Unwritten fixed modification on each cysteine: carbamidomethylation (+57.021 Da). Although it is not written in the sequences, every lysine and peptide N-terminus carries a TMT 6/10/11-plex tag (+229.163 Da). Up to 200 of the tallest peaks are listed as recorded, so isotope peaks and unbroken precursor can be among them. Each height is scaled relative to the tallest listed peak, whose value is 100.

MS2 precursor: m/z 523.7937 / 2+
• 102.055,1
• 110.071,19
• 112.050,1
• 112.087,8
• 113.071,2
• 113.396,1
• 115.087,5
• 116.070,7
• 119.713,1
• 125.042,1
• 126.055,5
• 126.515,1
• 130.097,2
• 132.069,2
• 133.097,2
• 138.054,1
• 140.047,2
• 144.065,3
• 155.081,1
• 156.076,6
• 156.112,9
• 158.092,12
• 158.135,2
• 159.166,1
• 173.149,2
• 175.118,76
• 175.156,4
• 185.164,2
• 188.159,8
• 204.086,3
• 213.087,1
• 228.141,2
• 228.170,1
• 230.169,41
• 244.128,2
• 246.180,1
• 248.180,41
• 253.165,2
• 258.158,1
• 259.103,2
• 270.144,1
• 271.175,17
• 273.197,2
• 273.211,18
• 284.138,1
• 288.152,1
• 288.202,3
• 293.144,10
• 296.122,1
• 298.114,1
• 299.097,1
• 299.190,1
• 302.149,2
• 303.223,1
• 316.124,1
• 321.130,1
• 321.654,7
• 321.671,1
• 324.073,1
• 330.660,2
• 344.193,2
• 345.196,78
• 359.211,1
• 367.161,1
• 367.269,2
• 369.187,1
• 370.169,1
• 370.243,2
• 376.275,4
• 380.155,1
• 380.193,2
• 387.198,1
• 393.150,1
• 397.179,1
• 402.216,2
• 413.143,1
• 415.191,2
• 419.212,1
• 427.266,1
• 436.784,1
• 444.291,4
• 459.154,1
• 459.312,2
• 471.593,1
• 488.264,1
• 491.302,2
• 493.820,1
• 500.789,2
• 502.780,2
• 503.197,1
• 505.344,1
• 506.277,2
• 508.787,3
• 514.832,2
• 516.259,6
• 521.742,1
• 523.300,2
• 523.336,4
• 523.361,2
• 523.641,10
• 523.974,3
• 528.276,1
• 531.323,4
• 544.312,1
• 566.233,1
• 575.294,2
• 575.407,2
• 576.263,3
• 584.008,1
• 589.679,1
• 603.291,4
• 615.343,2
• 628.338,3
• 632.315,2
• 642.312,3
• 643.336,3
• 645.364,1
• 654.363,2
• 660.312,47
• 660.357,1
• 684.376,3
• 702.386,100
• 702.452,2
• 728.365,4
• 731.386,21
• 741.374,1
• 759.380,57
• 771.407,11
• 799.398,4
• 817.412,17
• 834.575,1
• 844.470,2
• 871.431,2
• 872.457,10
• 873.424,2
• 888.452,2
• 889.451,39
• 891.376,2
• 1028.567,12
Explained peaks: 175.118 (y1), 288.202 (y2), 444.291 (y4), 531.323 (y5), 645.364 (y6), 702.386 (y7), 345.196 (b1), 402.216 (b2), 516.259 (b3), 603.291 (b4), 660.312 (b5), 759.380 (b6), 872.457 (b7), 158.092 (y1-NH3), 271.175 (y2-NH3), 370.243 (y3-NH3), 427.266 (y4-NH3), 628.338 (y6-NH3), 684.376 (y7-H2O), 741.374 (b6-H2O), 488.264 (a3), 575.294 (a4), 632.315 (a5), 731.386 (a6), 844.470 (a7), 244.128 (int SGV), 259.103 (int GNS), 316.124 (int GNSG), 112.087 (R-NH3 immonium), 230.169 (whole tag)
Rank 1: N[Deamidated]GNSGVIR (99%)
Modifications: deamidation on N1
Formula: C40[13C]4H76N13[15N]O15
Calculated monoisotopic mass: 1045.5719 Da
Share of listed intensity explained: 57%
Bonds covered: 7 of 7
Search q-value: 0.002
Protein match: Pancreatic Triacylglyceride Lipase-like protein 2 (pancreatic lipase 2, A0A1T4JH26)
Location: 352-359
Organism: Nematostella vectensis
Observed mass: 1045.573 Da
Order not shown by the fragments: none

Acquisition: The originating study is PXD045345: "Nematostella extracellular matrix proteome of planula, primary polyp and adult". This sample is of Nematostella vectensis origin. Recorded for this sample: material: decellularized mesoglea (extracellular matrix). Proteolytic enzyme: trypsin. Spectrometer: Q Exactive.